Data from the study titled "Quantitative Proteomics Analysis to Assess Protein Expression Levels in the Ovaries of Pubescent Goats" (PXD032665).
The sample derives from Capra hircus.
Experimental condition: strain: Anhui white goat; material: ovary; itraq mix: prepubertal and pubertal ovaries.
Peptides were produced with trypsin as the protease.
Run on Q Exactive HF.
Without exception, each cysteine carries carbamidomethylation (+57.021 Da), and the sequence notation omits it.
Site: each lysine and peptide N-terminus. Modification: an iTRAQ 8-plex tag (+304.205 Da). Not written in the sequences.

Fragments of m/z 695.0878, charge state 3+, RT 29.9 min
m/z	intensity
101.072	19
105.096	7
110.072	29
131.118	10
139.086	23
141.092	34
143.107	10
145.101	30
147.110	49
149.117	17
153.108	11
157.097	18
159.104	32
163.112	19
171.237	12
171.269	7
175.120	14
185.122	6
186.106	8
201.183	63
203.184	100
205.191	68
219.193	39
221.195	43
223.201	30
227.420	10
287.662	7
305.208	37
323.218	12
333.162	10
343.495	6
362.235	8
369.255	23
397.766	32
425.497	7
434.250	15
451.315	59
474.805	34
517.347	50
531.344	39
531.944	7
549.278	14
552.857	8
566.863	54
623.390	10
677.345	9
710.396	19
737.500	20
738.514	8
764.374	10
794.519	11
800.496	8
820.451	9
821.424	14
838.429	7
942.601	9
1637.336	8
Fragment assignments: y1 at 451.315; y4 at 710.396; b1 at 737.500; b1²⁺ at 369.255; b2 at 794.519; b2²⁺ at 397.766; b4²⁺ at 474.805; b5²⁺ at 531.344; b6²⁺ at 566.863; y5-H2O at 820.451; y5-NH3 at 821.424; tag ion at 305.208
Candidate peptides:
#1 KGPGLAIQSGDK, 0.99
Modifications: only the fixed ones
Elemental formula: C71[13C]21H159N24[15N]3O26
Explained intensity: 28%
Bonds covered: 7 of 11
Precursor neutral mass: 2082.242 Da
Stretches of unproven order: P3-G4, I7-Q8, S9-D11